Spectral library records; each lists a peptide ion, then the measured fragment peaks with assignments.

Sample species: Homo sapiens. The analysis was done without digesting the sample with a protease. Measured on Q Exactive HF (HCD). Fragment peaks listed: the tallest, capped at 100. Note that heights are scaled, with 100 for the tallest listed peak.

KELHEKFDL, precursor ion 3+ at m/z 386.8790
> 84.039|2
> 84.045|6 "imm E-H2O"
> 84.082|97 "imm K-NH3"
> 86.053|2
> 86.097|100 "imm L/I"
> 88.040|4 "imm D"
> 102.056|12 "imm E"
> 110.072|22 "imm H"
> 115.087|2
> 118.087|2
> 120.081|62 "imm F"
> 129.103|35
> 132.102|26 "y1"
> 136.076|7
> 141.066|2
> 141.103|2
> 143.118|3
> 157.134|5
> 158.061|2
> 163.121|2
> 166.054|2
> 169.098|3
> 171.113|7
> 173.092|2
> 175.087|4
> 177.119|6
> 183.114|3
> 195.113|2
> 197.129|3
> 199.109|3
> 201.088|2
> 201.124|5
> 211.648|6
> 213.124|4
> 215.140|6 "internal EL-CO"
> 217.156|5
> 222.125|2
> 225.646|7
> 229.119|6 "y2-H2O"
> 232.138|15
> 233.166|5
> 240.135|9 "b2-H2O"
> 240.651|2
> 241.119|7 "b2-NH3"
> 243.134|2 "internal EL"
> 246.136|4 "b4-NH3++"
> 247.130|4 "y2"
> 251.151|3 "internal LH"
> 256.177|4
> 257.248|5
> 258.145|2 "b2"
> 263.104|3 "internal FD"
> 267.110|4 "internal HE"
> 270.182|2
> 293.159|2
> 313.151|2
> 313.509|3
> 316.131|2
> 322.169|6
> 329.154|2
> 337.504|7
> 343.508|3
> 353.229|2
> 354.205|2 "b3-NH3"
> 357.130|3
> 360.193|2
> 362.184|2 "internal ELH-H2O"
> 365.867|10
> 371.699|2
> 374.705|5 "b6-NH3++"
> 380.195|5 "internal ELH"
> 381.202|6 "precursor-NH3+++"
> 394.702|8 "y6++"
> 400.172|2
> 405.218|2 "internal EKF"
> 408.189|2
> 434.242|3
> 439.233|2
> 441.215|2
> 448.239|5 "b7-NH3++"
> 449.706|4
> 450.217|4
> 456.713|2
> 456.749|2 "b7++"
> 491.263|2 "b4-NH3"
> 505.753|6 "b8-NH3++"
> 506.249|7
> 508.290|2 "b4"
> 509.235|2 "internal ELHE"
> 514.758|4
> 520.243|3 "internal EKFD"
> 522.291|2 "y4"
> 523.269|2
> 620.305|2 "b5-NH3"
> 637.336|3 "b5"
> 657.299|2
> 766.389|3
> 788.394|2 "y6"
> 898.402|2
> 899.426|2
Confidence: 99%

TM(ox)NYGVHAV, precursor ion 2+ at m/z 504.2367
> 70.066|49
> 72.082|37 "imm V"
> 74.061|40 "a1"
> 84.045|20
> 84.082|55
> 86.097|100
> 87.056|5 "imm N"
> 88.040|5
> 91.058|7
> 101.072|8
> 102.056|7
> 106.051|4
> 110.072|77 "imm H"
> 112.088|3
> 113.072|3
> 115.087|4
> 118.087|5 "y1"
> 120.081|14
> 124.040|9
> 129.066|3
> 129.103|64
> 132.102|36
> 136.076|14 "imm Y"
> 138.055|4
> 139.087|4
> 141.067|6
> 141.103|3
> 143.118|6
> 149.046|11
> 150.055|18
> 151.063|16
> 155.082|4
> 157.098|26
> 159.077|7
> 160.043|5
> 167.056|22
> 167.082|11
> 168.055|6
> 168.066|6
> 171.113|4 "y2-H2O"
> 173.093|4
> 173.129|5
> 185.093|17 "b2-CH4SO"
> 185.166|5
> 187.072|8
> 187.145|4
> 188.038|5
> 189.088|7
> 189.124|11 "y2"
> 201.088|5
> 201.124|4
> 205.065|4
> 209.104|15
> 214.054|31
> 214.369|6
> 215.140|3
> 217.083|4
> 231.081|5 "b2-H2O"
> 237.135|3
> 239.095|4
> 240.135|3
> 245.187|4
> 249.091|29 "b2"
> 278.114|5
> 281.052|5
> 282.053|6
> 294.158|8 "internal GVH"
> 299.063|27
> 299.136|4 "b3-CH4SO"
> 300.063|29
> 326.183|39 "y3"
> 332.128|5
> 335.137|6 "a3"
> 342.239|6
> 344.978|4
> 345.978|9
> 359.030|5
> 360.030|6
> 363.135|6 "b3"
> 365.195|7 "internal GVHA"
> 378.179|11
> 410.178|8 "b7++"
> 413.200|4
> 415.039|4
> 416.038|17
> 429.182|7
> 453.713|3 "y8++"
> 457.221|3 "internal YGVH"
> 469.869|7
> 472.239|4 "precursor-CH4SO++"
> 482.274|13 "y5"
> 487.881|29
> 571.265|10
> 579.291|4
> 625.272|4
> 642.302|8
> 645.339|7 "y6"
> 742.356|5 "y7-NH3"
> 759.381|16 "y7"
> 762.331|3
Confidence: 99%

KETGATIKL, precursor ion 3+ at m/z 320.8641
> 70.066|1
> 72.082|2
> 74.061|30 "imm T"
> 84.040|1
> 84.045|9 "imm E-H2O"
> 84.082|100 "imm K-NH3"
> 84.084|2
> 84.125|2
> 85.066|1
> 86.097|38 "imm L/I"
> 101.072|2
> 101.108|4 "a1"
> 102.056|4 "imm E"
> 110.061|1
> 120.081|1
> 129.103|82
> 129.107|1
> 129.185|1
> 130.087|2
> 132.102|5 "y1"
> 140.071|3
> 141.092|2
> 141.103|4
> 147.113|5
> 148.584|2
> 155.119|2
> 157.098|3
> 159.077|3
> 159.102|2
> 166.103|1
> 167.082|1
> 169.134|3
> 171.095|1 "b3-H2O++"
> 173.093|2
> 185.093|6
> 185.129|1
> 187.145|13 "y3++"
> 195.078|2
> 197.129|3
> 197.166|1
> 200.153|4
> 203.103|3
> 213.038|3
> 213.088|3
> 213.124|2
> 215.140|3
> 228.664|3 "y4-H2O++"
> 230.151|1 "a2"
> 231.099|2
> 237.669|5 "y4++"
> 240.135|5 "b2-H2O"
> 240.171|2
> 241.119|3 "b2-NH3"
> 242.187|9 "y2-H2O"
> 243.171|6 "y2-NH3"
> 258.146|8 "b2"
> 260.198|37 "y2"
> 263.138|1
> 264.183|2 "y5-H2O++"
> 268.167|2
> 270.181|1
> 271.651|1
> 288.121|1 "internal ETG"
> 292.693|4 "y6-H2O++"
> 293.849|3
> 297.157|3
> 297.193|3
> 303.144|1
> 303.509|2
> 305.683|1
> 309.184|12
> 314.860|2 "precursor-H2O+++"
> 315.167|6
> 325.189|2
> 328.193|1
> 329.182|1
> 341.183|2 "b3-H2O"
> 342.167|2 "b3-NH3"
> 343.216|1 "y7-H2O++"
> 354.179|2
> 355.161|1
> 359.193|3 "b3"
> 373.282|9 "y3"
> 398.204|5 "b4-H2O"
> 398.239|1
> 398.733|2
> 399.187|2 "b4-NH3"
> 406.731|3 "b8-NH3++"
> 416.215|16 "b4"
> 456.320|1 "y4-H2O"
> 459.256|1 "a5"
> 469.242|1 "b5-H2O"
> 474.330|5 "y4"
> 484.315|1
> 487.253|6 "b5"
> 509.274|2
> 527.357|1 "y5-H2O"
> 584.379|3 "y6-H2O"
> 701.383|1 "b7"
Confidence: 99%

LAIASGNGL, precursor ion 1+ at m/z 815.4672
> 60.045|10 "imm S"
> 70.066|38
> 72.082|32
> 73.048|6
> 74.061|5
> 84.045|11
> 84.082|61
> 86.097|100 "imm L/I"
> 87.056|11 "imm N"
> 91.058|9
> 101.072|5
> 102.056|4
> 110.072|15
> 115.087|4
> 120.081|15
> 126.056|4
> 129.097|4
> 129.103|74
> 136.076|9
> 138.055|4
> 143.118|5
> 157.134|12 "a2"
> 159.077|11
> 167.056|7
> 169.098|4
> 172.072|5
> 185.129|41 "b2"
> 197.129|4
> 201.088|4
> 201.124|4
> 211.144|5
> 212.628|27
> 216.098|4 "internal ASG"
> 226.156|4
> 237.124|4
> 239.096|8
> 253.192|11
> 254.151|9 "internal IAS-H2O"
> 256.167|15 "internal AIA"
> 259.104|10 "internal SGN"
> 268.130|4
> 272.162|14 "internal IAS"
> 285.010|10
> 285.157|6 "y3-H2O"
> 286.141|8
> 287.136|5
> 297.157|8
> 298.213|49 "b3"
> 299.062|17
> 299.100|4
> 302.099|5
> 302.116|4
> 303.168|9 "y3"
> 311.172|15
> 313.115|4
> 315.204|5
> 316.126|8 "internal SGNG"
> 324.230|4
> 325.152|8
> 325.187|10
> 330.142|11 "internal ASGN"
> 341.256|8 "a4"
> 342.178|14 "y4-H2O"
> 343.162|6 "y4-NH3"
> 343.199|30 "internal AIAS"
> 355.071|16
> 359.028|4
> 367.236|6
> 369.251|16 "b4"
> 370.136|7
> 382.209|9
> 384.188|10
> 387.163|8
> 398.204|4
> 400.221|11
> 411.263|5
> 412.184|4
> 424.256|6
> 426.199|6
> 428.288|5
> 429.210|14 "y5-H2O"
> 430.195|26 "y5-NH3"
> 438.271|5 "b5-H2O"
> 443.227|6
> 447.221|19 "y5"
> 452.217|5
> 455.226|6
> 482.236|5
> 483.220|14
> 485.311|4
> 497.236|5
> 500.248|16 "y6-H2O"
> 501.231|24 "y6-NH3"
> 518.259|16 "y6"
> 554.258|5
> 614.317|4 "y7-NH3"
> 631.342|8 "y7"
> 684.412|4
> 702.419|5
> 797.452|5 "precursor-H2O"
Confidence: 99%